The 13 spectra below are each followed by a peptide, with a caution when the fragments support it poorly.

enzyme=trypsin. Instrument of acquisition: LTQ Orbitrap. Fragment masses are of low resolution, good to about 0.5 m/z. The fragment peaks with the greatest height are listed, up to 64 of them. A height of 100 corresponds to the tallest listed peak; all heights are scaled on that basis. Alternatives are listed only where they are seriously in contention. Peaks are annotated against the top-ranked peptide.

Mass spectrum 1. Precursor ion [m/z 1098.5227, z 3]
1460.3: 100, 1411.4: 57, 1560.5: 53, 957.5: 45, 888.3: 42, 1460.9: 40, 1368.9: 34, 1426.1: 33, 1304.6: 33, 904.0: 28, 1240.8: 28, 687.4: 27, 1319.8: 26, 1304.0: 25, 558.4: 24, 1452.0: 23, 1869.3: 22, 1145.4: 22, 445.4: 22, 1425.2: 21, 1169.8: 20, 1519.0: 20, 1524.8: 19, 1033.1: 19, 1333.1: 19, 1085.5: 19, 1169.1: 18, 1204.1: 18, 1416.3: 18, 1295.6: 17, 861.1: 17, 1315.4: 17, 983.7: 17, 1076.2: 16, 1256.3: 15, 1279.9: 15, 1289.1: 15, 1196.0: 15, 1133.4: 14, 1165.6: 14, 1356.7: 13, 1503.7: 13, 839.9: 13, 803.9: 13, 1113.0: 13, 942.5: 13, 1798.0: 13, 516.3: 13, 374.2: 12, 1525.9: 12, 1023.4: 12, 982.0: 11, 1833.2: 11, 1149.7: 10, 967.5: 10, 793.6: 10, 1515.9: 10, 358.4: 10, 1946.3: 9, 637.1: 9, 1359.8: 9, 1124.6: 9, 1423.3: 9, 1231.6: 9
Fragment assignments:
mz,ion
1460.3,b35++
1560.5,b37++
957.5,y9
1368.9,b33++
1426.1,y15
1304.6,b32++
1240.8,b15
687.4,y6
1319.8,b33-H3PO4++
558.4,y5
1452.0,b35-H2O++
445.4,y4
1425.2,b34++
1524.8,b36++
1169.1,b29++
1416.3,b34-H2O++
1279.9,y29++
1196.0,y27++ or b30-H2O++
1798.0,b22
374.2,y3
1515.9,b36-H2O++
1359.8,b33-H2O++
1124.6,b28-H2O++
Assignment: GGAAS(ph)PGGTPAPPAAADGGGEAAAAALAAAQAELAQAR [0.55]; alternatively GGAASPGGT(ph)PAPPAAADGGGEAAAAALAAAQAELAQAR [0.35]
Same sequence; the site is what is uncertain.

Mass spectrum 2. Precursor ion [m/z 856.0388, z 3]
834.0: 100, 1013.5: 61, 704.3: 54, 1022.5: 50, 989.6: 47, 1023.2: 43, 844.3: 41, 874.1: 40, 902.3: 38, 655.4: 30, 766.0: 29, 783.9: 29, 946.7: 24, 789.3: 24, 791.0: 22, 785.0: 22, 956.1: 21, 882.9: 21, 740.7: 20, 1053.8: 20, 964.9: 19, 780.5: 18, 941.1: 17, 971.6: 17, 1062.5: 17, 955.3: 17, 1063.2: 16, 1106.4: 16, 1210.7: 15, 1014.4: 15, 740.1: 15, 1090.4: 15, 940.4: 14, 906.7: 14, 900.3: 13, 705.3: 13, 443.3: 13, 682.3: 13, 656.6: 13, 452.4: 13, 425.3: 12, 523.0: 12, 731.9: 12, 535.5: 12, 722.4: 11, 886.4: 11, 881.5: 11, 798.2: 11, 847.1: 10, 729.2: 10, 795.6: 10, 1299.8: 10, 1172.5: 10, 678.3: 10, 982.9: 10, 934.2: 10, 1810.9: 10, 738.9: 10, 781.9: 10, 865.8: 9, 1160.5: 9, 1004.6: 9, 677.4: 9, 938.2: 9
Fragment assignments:
mz,ion
1013.5,y20-H3PO4++ or y19++
704.3,y7
989.6,y10
874.1,y17++
902.3,y9
783.9,b15-H3PO4++
789.3,b14++
882.9,b17-H3PO4++
964.9,y19-H3PO4++
780.5,b14-H2O++
1062.5,y20++
1106.4,a9
1210.7,b23++
1090.4,y11
705.3,y7 isotope
443.3,b4
682.3,b12++
425.3,b4-H2O
722.4,b7-H3PO4
881.5,b16++ or y18-H3PO4++
738.9,b13++
1160.5,y22-H2O++
Assignment: LDTLPS(ph)IS(ph)M(ox)GGDLTSPTGDGNTLK [0.75]; alternatively LDT(ph)LPSIS(ph)M(ox)GGDLTSPTGDGNTLK [0.10]; alternatively something unlisted [0.15]
Same sequence; the site is what is uncertain.

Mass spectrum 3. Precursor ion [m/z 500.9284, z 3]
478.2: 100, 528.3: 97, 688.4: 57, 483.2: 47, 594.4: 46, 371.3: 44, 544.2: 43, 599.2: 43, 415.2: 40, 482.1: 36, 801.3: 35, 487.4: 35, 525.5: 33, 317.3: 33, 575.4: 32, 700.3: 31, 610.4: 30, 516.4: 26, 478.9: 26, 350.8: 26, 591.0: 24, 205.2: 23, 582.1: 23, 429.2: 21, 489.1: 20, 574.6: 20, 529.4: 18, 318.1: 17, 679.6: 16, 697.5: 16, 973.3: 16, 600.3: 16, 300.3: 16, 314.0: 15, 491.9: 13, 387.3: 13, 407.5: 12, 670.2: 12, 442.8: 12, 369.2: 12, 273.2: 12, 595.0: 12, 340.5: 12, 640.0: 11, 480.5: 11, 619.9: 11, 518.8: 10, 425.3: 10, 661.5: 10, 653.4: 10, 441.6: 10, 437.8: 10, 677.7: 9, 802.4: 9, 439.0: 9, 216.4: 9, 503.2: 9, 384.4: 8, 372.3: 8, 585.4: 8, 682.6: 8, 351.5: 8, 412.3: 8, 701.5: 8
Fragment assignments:
mz,ion
478.2,b10-H2O++
528.3,y4
688.4,b7
594.4,b12++
544.2,b11++
599.2,y5
415.2,y3
801.3,b8
487.4,b10++
317.3,y3-H3PO4
575.4,b6
700.3,y6
350.8,y6++
205.2,b2
429.2,b4-H2O
529.4,y4 isotope
973.3,b10
600.3,y5 isotope
300.3,b3-H2O or y5++
314.0,y2
407.5,y7++
677.7,y13++ or b13++
802.4,b8 isotope
585.4,b12-H2O++
701.5,y6 isotope
Assignment: FGLEAGLLTALTS(ph)K [0.85]; alternatively FGLEAGLLTALT(ph)SK [0.15]
Same sequence; the site is what is uncertain.
Bonds covered: 8 of 13

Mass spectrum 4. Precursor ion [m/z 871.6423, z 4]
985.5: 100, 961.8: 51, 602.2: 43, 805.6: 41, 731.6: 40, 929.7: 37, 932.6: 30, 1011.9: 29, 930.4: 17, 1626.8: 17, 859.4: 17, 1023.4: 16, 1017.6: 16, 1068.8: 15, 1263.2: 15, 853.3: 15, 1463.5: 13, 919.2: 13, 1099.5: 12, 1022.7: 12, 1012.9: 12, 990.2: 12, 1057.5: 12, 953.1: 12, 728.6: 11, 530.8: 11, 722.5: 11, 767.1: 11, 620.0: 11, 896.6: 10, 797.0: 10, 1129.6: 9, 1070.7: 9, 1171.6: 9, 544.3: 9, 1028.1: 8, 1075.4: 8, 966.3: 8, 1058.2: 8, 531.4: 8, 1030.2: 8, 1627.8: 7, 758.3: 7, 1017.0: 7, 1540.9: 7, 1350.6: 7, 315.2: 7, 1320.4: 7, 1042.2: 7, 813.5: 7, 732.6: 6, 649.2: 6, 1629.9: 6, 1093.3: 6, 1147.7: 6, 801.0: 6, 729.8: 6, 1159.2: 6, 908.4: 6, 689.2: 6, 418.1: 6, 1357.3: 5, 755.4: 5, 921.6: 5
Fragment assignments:
mz,ion
985.5,y29+++
961.8,y28+++
602.2,b5
731.6,y15++
929.7,y19++
932.6,y27+++
1011.9,b18++
1626.8,b14
859.4,y25+++
1068.8,y12
919.2,b16++
728.6,y8
767.1,y16++
544.3,y6
531.4,b4
1627.8,b14 isotope
315.2,y3
1042.2,y21-H2O++
1629.9,y17-H2O
729.8,y8 isotope
418.1,b3
Assignment: (ac)-M(ox)DLLASYGDDEDRSPLDAPES(ph)PTAAAIAASAPK [0.85]; alternatively something unlisted [0.15]
Bonds covered: 13 of 32

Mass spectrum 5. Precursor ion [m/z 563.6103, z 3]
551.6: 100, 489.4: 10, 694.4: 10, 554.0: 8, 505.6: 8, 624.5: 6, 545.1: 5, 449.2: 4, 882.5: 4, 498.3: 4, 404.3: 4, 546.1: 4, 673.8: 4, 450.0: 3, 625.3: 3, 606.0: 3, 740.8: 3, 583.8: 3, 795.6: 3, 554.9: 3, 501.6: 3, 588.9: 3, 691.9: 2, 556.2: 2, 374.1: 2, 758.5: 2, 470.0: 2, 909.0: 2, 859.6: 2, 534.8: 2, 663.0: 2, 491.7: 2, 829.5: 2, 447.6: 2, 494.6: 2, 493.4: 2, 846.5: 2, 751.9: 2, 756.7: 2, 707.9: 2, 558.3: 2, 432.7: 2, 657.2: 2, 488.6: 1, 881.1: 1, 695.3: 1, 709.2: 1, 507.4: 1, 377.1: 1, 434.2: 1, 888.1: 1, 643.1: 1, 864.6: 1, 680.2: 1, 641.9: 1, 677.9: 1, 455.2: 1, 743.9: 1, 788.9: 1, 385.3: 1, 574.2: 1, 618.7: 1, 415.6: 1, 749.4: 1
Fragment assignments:
mz,ion
489.4,b10-H2O++ or y9-H2O++
694.4,y6 or b7
882.5,y8
404.3,b8++
795.6,y7
Assignment: TAM(ox)SSSILSTPVLS(ph)AK [0.50]; alternatively TAM(ox)SSSILST(ph)PVLSAK [0.35]; alternatively TAM(ox)SSSILS(ph)TPVLSAK [0.10]
Same sequence; the site is what is uncertain.

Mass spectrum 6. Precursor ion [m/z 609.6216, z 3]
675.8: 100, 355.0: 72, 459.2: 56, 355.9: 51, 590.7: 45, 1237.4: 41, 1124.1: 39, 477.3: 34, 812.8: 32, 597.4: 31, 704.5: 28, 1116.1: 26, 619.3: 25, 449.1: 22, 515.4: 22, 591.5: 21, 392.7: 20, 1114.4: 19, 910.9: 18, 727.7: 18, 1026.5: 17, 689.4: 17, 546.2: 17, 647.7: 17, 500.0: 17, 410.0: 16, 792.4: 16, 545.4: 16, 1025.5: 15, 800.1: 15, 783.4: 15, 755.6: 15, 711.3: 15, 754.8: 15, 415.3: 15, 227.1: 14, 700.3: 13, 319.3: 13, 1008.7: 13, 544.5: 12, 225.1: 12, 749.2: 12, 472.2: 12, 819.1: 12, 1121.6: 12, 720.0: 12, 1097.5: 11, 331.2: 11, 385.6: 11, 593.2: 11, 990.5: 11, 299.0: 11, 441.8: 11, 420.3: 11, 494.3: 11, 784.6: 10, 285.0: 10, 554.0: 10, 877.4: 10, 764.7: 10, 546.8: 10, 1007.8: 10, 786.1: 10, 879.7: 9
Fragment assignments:
mz,ion
675.8,b13++
459.2,y9++
590.7,y6
1237.4,b12
477.3,y5
704.5,b14++
619.3,b12++
515.4,b6
1026.5,b11-H3PO4
1025.5,b10
783.4,b16++
700.3,y13++
319.3,y3
420.3,y4
554.0,b11-H2O++
764.7,y15++
Assignment: ALDGASS(ph)LDDVLLGTGSR [0.75]; alternatively ALDGAS(ph)SLDDVLLGTGSR [0.25]
Same sequence; the site is what is uncertain.

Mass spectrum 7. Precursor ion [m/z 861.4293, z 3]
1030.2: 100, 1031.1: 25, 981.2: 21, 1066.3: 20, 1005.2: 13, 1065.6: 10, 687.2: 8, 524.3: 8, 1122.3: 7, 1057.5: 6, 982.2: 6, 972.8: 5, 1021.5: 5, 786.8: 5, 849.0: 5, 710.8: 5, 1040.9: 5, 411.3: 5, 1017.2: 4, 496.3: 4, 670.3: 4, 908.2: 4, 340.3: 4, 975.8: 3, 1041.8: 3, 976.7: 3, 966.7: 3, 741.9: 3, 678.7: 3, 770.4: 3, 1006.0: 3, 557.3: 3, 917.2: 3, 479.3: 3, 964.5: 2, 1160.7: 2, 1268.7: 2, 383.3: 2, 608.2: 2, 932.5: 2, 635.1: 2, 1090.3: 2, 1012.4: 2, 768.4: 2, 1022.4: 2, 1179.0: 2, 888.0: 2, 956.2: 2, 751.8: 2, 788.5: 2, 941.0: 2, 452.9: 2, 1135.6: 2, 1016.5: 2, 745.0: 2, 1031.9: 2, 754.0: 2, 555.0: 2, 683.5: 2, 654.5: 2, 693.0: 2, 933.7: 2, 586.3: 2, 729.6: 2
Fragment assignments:
mz,ion
1030.2,y20++
1065.6,y21++
524.3,b5
1122.3,y22++
670.3,y13++
340.3,b3
1268.7,y12
932.5,y19-H3PO4++
Assignment: LLLLAPES(ph)PSAAAPAATAPHS(ph)PLAR [0.60]; alternatively LLLLAPESPS(ph)AAAPAATAPHS(ph)PLAR [0.25]; alternatively something unlisted [0.15]
Same sequence; the site is what is uncertain.

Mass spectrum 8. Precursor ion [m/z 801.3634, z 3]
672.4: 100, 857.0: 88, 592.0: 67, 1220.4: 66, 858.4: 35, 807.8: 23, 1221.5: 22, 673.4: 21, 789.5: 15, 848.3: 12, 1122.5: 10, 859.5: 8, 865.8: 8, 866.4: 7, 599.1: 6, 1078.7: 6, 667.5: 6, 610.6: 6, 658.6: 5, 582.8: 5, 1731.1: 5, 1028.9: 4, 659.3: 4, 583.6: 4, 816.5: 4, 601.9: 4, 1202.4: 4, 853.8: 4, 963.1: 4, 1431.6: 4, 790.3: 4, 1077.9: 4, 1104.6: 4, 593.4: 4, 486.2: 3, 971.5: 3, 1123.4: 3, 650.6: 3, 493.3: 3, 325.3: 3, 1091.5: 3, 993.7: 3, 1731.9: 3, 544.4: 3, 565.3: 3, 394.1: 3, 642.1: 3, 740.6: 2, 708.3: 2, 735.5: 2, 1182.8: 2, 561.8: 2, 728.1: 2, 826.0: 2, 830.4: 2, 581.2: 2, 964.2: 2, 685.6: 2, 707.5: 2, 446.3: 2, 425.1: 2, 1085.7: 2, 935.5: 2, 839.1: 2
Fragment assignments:
mz,ion
672.4,y6
857.0,b15-H2O++
592.0,y11++
1220.4,b10
858.4,y8
1221.5,b10 isotope
673.4,y6 isotope
1122.5,b10-H3PO4
859.5,y8 isotope
599.1,b6-H3PO4
667.5,b12-H3PO4++
659.3,b11++
816.5,b14++
1202.4,b10-H2O
853.8,y15++
1431.6,b12
1077.9,b19++
971.5,y9
1123.4,b10-H3PO4 isotope
1091.5,b9
993.7,y17++
1182.8,y11
561.8,b10-H3PO4++
446.3,y4
1085.7,y10
Assignment: (ac)-SDDGS(ph)IEHQEPNLSVPEVVTK [0.50]; alternatively (ac)-S(ph)DDGSIEHQEPNLSVPEVVTK [0.50]
Same sequence; the site is what is uncertain.

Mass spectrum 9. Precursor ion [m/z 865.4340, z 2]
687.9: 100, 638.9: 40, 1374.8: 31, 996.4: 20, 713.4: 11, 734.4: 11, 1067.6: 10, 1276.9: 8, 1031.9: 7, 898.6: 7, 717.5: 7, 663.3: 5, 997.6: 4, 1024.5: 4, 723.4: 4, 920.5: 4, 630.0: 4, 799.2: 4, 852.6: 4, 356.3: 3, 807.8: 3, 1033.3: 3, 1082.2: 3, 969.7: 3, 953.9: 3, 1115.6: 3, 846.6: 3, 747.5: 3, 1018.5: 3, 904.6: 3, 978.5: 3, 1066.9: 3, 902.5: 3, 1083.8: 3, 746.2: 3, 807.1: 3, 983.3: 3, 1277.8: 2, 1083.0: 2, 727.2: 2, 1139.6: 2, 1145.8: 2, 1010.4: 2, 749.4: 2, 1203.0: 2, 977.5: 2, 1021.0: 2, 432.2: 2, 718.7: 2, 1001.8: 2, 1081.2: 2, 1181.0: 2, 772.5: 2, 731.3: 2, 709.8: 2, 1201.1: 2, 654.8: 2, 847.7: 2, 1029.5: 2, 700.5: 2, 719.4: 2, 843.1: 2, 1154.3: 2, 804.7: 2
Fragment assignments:
mz,ion
687.9,y14++
638.9,y14-H3PO4++
1374.8,y14
996.4,y10
734.4,b8
1067.6,y11
1276.9,y14-H3PO4
898.6,y10-H3PO4
717.5,b8-NH3
663.3,b7
997.6,y10 isotope
723.4,y15++
356.3,b4
969.7,y11-H3PO4
978.5,y10-H2O
Assignment: VNAAPPLAPSGS(ph)TGALAR [0.45]; alternatively VNAAPPLAPS(ph)GSTGALAR [0.30]; alternatively VNAAPPLAPSGST(ph)GALAR [0.25]
Same sequence; the site is what is uncertain.

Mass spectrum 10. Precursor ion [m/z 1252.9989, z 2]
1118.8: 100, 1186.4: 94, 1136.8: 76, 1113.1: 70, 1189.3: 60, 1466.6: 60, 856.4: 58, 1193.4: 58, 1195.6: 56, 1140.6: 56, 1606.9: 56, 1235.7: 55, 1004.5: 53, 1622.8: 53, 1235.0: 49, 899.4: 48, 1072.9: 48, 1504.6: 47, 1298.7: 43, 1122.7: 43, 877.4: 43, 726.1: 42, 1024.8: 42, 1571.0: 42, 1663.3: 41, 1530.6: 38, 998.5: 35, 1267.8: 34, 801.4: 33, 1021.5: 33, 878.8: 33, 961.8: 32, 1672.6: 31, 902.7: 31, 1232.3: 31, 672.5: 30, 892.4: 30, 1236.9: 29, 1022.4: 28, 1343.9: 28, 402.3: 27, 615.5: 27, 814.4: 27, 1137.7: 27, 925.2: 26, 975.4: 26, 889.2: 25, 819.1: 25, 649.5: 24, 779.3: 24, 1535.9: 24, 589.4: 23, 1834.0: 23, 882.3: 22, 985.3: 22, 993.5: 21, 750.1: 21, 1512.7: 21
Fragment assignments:
mz,ion
1195.6,y10
1140.6,b15
1606.9,y15
899.4,b12
1122.7,b15-H2O
877.4,y8-H3PO4
672.5,b9
615.5,b8
975.4,y8
1535.9,y14
1834.0,y18
1512.7,b19-H2O
Assignment: SPSGGSAAGGGLAGLLGGYGS(ph)DEEDED [0.90]
Bonds covered: 7 of 26

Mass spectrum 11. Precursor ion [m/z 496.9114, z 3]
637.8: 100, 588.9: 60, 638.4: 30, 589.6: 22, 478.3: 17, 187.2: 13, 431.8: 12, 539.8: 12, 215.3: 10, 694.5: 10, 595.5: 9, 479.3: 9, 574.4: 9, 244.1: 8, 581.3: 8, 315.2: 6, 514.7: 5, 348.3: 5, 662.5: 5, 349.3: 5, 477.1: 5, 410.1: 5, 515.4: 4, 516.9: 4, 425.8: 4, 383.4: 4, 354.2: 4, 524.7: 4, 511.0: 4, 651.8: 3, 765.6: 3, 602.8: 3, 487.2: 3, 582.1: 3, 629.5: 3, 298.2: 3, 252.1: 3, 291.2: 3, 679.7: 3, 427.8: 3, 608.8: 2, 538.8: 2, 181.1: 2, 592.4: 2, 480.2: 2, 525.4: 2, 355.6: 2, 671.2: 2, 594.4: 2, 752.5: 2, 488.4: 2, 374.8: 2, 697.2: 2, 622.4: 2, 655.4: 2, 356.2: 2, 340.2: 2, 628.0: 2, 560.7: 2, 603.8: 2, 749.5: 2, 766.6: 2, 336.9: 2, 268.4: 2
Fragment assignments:
mz,ion
637.8,y11++
588.9,y11-H3PO4++
187.2,a2
215.3,b2
694.5,y6 or y12++
574.4,b11-H3PO4++
244.1,y2
581.3,y5
315.2,y3
515.4,b5
Assignment: TLSRGS(ph)ILS(ph)VAPK [0.80]; alternatively TLS(ph)RGSILS(ph)VAPK [0.15]
Same sequence; the site is what is uncertain.

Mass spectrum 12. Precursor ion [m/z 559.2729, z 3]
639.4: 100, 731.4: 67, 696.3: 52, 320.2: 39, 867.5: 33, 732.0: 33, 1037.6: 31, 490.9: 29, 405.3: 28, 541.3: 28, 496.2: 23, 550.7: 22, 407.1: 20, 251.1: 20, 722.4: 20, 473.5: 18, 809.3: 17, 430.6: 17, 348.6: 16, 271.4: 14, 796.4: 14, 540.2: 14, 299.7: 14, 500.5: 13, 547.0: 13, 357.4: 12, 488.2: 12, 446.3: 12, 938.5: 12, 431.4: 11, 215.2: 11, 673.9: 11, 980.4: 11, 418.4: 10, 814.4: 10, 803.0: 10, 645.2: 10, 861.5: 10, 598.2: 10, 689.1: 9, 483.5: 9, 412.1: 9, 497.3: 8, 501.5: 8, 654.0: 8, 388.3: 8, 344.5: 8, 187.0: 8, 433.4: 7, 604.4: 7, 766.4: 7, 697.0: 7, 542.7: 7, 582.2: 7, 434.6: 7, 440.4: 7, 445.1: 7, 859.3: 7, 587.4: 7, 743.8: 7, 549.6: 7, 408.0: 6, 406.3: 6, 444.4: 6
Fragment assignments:
mz,ion
639.4,y5
731.4,y14++
696.3,y6
320.2,y5++
867.5,b9
1037.6,b11
490.9,b10++
405.3,y7++
541.3,y5-H3PO4
809.3,y7
348.6,y6++
796.4,b8
215.2,b2
980.4,b10
598.2,y6-H3PO4
187.0,a2
444.4,y4-H3PO4
Assignment: DVGPELNAALGPSLS(ph)R [0.65]; alternatively DVGPELNAALGPS(ph)LSR [0.30]
Same sequence; the site is what is uncertain.

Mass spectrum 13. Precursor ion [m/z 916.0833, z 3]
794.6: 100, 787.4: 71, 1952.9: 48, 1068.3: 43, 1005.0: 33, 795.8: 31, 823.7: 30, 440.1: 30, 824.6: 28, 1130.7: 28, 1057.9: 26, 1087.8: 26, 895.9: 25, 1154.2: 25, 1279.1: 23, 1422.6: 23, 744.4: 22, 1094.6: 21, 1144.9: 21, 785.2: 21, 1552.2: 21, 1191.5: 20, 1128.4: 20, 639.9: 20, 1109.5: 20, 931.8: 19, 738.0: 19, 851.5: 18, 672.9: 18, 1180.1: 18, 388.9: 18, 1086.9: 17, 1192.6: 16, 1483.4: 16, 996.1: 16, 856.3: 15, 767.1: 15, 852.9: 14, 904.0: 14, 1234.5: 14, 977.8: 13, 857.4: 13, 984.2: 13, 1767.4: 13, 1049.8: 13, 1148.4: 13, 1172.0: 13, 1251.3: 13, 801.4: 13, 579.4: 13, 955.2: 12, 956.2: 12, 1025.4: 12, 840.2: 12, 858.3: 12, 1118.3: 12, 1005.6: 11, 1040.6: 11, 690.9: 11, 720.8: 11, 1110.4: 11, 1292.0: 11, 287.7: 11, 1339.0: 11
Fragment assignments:
mz,ion
794.6,y8
787.4,b8-H3PO4
1952.9,b21
1005.0,y22++ or b23-H3PO4++
440.1,y4
1154.2,b25++
1128.4,b11
931.8,y21++
738.0,y16++
996.1,y22-H2O++
1251.3,b27++
1025.4,b22++
1040.6,y23++
Assignment: S(ph)IGDLTAFTAASGGGAGS(ph)GVDPGSLPPVK [0.25]; alternatively S(ph)IGDLTAFTAASGGGAGSGVDPGS(ph)LPPVK [0.20]; alternatively S(ph)IGDLTAFTAAS(ph)GGGAGSGVDPGSLPPVK [0.15]; alternatively SIGDLT(ph)AFTAASGGGAGS(ph)GVDPGSLPPVK [0.05]; alternatively something unlisted [0.35]
Same sequence; the site is what is uncertain.